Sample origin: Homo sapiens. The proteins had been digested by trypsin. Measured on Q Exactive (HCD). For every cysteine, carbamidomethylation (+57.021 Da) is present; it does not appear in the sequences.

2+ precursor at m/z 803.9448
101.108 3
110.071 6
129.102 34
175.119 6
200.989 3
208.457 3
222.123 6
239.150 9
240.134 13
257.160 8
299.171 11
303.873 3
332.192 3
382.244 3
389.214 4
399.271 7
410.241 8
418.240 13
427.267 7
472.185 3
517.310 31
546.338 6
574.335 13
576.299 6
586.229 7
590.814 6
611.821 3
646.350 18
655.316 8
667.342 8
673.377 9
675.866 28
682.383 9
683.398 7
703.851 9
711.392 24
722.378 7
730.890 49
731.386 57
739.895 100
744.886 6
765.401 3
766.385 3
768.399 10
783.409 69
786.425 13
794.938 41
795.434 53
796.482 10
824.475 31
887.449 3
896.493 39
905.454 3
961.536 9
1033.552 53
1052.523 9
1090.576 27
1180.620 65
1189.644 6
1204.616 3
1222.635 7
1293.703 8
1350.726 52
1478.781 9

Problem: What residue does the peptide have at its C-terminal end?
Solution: K, lysine.

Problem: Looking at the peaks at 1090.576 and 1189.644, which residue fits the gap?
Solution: Observed difference: 99.068. Matching residue: valine (V). Residue mass: 99.068.

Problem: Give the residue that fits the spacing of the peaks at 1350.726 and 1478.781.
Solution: A difference of 128.055 is observed; it matches glutamine (Q), residue mass 128.059.

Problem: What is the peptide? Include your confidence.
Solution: KQGIFHIHEVRDK, very strong, 99%

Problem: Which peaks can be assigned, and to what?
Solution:
| m/z | ion |
|---|---|
| 101.108 | a1+ |
| 110.071 | imm H |
| 129.102 | y1-H2O+ |
| 239.150 | b2-H2O+ |
| 240.134 | b2-NH3+ |
| 257.160 | b2+ |
| 299.171 | int(QGI) |
| 399.271 | a4+ |
| 410.241 | b4-NH3+ |
| 418.240 | y3+ |
| 427.267 | b4+ |
| 517.310 | y4+ |
| 546.338 | a5+ |
| 574.335 | b5+ |
| 590.814 | y9++ |
| 646.350 | y5+ |
| 673.377 | b11++ |
| 675.866 | y11++ |
| 683.398 | a6+ |
| 711.392 | b6+ |
| 722.378 | b12-NH3++ |
| 730.890 | b12++ |
| 731.386 | y12-NH3++ |
| 739.895 | y12++ |
| 765.401 | y6-H2O+ |
| 766.385 | y6-NH3+ |
| 783.409 | y6+ |
| 794.938 | parent-H2O++ |
| 795.434 | parent-NH3++ |
| 796.482 | a7+ |
| 824.475 | b7+ |
| 896.493 | y7+ |
| 961.536 | b8+ |
| 1033.552 | y8+ |
| 1090.576 | b9+ |
| 1180.620 | y9+ |
| 1189.644 | b10+ |
| 1293.703 | y10+ |
| 1350.726 | y11+ |
| 1478.781 | y12+ |